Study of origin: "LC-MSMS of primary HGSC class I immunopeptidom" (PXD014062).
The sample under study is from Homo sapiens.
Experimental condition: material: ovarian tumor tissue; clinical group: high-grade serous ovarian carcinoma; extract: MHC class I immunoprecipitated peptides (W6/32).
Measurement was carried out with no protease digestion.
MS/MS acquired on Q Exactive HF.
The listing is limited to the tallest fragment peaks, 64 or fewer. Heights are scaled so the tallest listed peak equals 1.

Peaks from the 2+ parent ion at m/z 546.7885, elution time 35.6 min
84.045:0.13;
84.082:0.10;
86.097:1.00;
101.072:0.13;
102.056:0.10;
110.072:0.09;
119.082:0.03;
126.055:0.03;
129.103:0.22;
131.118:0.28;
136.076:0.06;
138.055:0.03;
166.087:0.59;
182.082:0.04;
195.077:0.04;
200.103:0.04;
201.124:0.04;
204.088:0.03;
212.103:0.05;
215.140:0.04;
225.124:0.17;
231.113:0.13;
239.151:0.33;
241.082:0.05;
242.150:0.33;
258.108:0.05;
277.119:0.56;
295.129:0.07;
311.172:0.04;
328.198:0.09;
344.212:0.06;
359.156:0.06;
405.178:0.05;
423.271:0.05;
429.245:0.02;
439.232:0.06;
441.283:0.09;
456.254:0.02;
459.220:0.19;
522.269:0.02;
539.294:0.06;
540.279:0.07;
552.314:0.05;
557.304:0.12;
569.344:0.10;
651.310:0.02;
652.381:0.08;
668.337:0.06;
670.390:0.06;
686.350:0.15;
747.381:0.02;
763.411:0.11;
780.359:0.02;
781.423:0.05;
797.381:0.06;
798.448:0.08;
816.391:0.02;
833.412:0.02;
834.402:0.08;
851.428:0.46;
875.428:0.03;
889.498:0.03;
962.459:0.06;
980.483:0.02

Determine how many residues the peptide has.
It contains 9 residues.

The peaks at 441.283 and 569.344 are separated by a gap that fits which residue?
Measured gap 128.061 versus residue mass 128.059: a match to glutamine (Q).

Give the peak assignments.
y1 +F = 166.087, y2 +E = 295.129, y7 = 851.428, b2 +LQ = 242.150, b4 +KA = 441.283, b5 +Q = 569.344, b6 +T = 670.390, b7 +Q = 798.448, y2-H2O = 277.119, y3-H2O = 405.178, y7-H2O = 833.412, y7-NH3 = 834.402, y8-NH3 = 962.459, b2-NH3 = 225.124, b4-H2O = 423.271, b5-NH3 = 552.314, b6-H2O = 652.381, b7-NH3 = 781.423, int(AQ) = 200.103, int(QE) = 258.108, int(QKA) = 328.198, int(TQE) = 359.156, int(KAQT) = 429.245, int(QKAQ) = 456.254, imm. E-H2O = 84.045, imm. K-NH3 = 84.082, imm. L/I = 86.097, imm. Q = 101.072, imm. E = 102.056

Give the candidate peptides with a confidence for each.
- LQKAQTQEF [very strong]

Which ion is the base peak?
mz=86.097; ion=imm. L/I; description=the immonium ion of leucine or isoleucine

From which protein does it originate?
CDK5 regulatory subunit-associated protein 2 (CDK5RAP2, Q96SN8), residues 355 to 363.

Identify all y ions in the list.
y1, y2 and y7.